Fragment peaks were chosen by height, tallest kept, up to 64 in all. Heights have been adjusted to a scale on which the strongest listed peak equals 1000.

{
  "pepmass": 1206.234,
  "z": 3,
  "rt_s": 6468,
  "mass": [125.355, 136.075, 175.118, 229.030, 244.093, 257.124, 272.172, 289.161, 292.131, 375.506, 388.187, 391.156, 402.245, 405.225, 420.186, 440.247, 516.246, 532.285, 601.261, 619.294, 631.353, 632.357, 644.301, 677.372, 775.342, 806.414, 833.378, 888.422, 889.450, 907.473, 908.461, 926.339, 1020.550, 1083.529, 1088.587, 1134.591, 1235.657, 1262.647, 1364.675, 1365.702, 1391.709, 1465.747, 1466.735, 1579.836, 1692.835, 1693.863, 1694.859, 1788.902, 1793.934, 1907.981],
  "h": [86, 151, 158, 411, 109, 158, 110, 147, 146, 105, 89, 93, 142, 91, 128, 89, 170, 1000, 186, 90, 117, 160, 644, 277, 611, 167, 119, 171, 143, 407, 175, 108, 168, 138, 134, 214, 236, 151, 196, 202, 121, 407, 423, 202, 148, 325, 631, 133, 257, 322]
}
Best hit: [Gln->pyro-Glu]-QIYQQMLLEGGVNQEDGPDQQQNLTEQFLNR (strong)
PTMs: cyclisation to pyroglutamate on the N-terminus
Theoretical neutral mass: 3615.6900 Da
Intensity explained: 48%
Cleavages seen: 14 of 30
Species: Homo sapiens
Precursor neutral mass: 3615.680 Da
Order not shown by the fragments: Q1-Y3, L8-Q21, Q27-F28
Peak annotations: 532.285 is y4-NH3, 644.301 is b5, 775.342 is b6, 907.473 is y7, 677.372 is y5, 1134.591 is y9, 888.422 is b7, 516.246 is b4, 1020.550 is y8, 806.414 is y6, 175.118 is y1, 257.124 is int. QQ, 136.075 is imm. Y, 1262.647 is y10, 289.161 is y2, 292.131 is int. YQ, 889.450 is y7-H2O, 402.245 is y3, 420.186 is int. YQQ, 244.093 is int. DQ, 388.187 is b3

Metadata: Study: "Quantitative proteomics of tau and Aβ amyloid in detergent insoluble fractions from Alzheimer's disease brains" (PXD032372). Derived from Homo sapiens. Sample details: material: frontal cortex; clinical group: Alzheimer's disease. Digest: trypsin. Spectra were acquired by HCD fragmentation; the instrument was Orbitrap Eclipse.